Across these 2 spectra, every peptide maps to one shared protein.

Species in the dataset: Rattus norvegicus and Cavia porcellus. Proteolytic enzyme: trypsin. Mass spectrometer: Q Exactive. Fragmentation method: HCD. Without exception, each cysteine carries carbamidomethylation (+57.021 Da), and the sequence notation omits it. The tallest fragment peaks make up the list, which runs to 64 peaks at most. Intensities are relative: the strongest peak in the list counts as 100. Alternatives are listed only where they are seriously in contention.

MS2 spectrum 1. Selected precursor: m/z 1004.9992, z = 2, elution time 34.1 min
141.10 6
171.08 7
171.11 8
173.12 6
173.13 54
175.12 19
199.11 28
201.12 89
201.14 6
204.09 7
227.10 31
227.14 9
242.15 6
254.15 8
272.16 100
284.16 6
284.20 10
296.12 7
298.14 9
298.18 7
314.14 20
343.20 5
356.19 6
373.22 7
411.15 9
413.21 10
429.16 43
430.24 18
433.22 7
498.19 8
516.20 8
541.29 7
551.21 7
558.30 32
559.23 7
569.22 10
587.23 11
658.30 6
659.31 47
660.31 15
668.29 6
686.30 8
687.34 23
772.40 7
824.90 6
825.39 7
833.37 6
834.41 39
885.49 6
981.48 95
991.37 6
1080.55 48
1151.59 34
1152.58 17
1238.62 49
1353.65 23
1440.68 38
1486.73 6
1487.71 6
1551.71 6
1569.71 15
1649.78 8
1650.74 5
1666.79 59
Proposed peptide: SLAAPESDSAVFFEQGPTR (confident, 99%)
Peaks accounted for:
171.11: int. AV
173.13: a2
175.12: y1
199.11: int. PT
201.12: b2
227.10: int. PE
254.15: b3-H2O
272.16: b3
296.12: int. PES-H2O
298.14: int. APE
314.14: int. PES
343.20: b4
356.19: y3-NH3
373.22: y3
413.21: y4-NH3
429.16: int. PESD
430.24: y4
516.20: int. PESDS
558.30: y5
587.23: int. PESDSA
687.34: y6
834.41: y7
981.48: y8
1080.55: y9
1151.59: y10
1238.62: y11
1353.65: y12
1440.68: y13
1551.71: y14-H2O
1569.71: y14
1666.79: y15

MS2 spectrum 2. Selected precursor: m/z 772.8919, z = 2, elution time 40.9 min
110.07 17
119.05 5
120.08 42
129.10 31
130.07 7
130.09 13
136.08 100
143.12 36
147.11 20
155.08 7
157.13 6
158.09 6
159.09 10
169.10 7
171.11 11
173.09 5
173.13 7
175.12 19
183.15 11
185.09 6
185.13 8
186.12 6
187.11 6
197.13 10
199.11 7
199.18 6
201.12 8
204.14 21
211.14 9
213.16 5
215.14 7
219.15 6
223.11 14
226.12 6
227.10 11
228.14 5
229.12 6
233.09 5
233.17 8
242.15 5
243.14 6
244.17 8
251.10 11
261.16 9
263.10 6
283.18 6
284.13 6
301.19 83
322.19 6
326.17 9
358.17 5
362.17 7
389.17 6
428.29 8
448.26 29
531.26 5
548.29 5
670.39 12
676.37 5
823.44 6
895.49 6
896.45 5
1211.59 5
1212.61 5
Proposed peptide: GIYSSDVFDIFPGK (confident, 99%)
Peaks accounted for:
120.08: F immonium
129.10: y1-H2O
130.09: y1-NH3
136.08: Y immonium
143.12: a2
147.11: y1
155.08: int. PG
171.11: b2
186.12: y2-H2O
187.11: y2-NH3
201.12: int. DI-CO
204.14: y2
223.11: int. YS-CO
229.12: int. DI
233.09: int. YS-H2O
233.17: int. IF-CO
251.10: int. YS
261.16: int. IF
263.10: int. FD
283.18: y3-H2O
301.19: y3
362.17: int. DVF
448.26: y4
676.37: y6
823.44: y7

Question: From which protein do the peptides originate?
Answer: Ceruloplasmin (CP, A0A286XCE4, Cavia porcellus).

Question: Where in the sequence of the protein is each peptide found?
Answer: SLAAPESDSAVFFEQGPTR (397-415), GIYSSDVFDIFPGK (1008-1021).

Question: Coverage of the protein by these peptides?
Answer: 33 of the 1097 residues, or 3%.